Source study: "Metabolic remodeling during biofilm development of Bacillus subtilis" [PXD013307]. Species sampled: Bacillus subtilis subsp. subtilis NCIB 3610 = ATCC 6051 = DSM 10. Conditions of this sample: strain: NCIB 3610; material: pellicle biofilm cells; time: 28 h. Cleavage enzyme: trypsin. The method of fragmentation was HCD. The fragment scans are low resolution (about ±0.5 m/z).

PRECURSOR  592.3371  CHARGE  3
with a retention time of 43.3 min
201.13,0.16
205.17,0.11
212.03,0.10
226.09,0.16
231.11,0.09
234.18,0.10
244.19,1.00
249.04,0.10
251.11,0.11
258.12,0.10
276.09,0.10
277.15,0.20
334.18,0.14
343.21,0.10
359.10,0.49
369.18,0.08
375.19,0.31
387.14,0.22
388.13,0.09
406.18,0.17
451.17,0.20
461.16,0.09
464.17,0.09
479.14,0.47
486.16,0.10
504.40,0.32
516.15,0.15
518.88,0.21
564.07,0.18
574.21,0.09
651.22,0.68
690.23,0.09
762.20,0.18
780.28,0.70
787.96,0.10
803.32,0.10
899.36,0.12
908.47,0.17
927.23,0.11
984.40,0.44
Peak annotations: none made
Best candidate: no confident match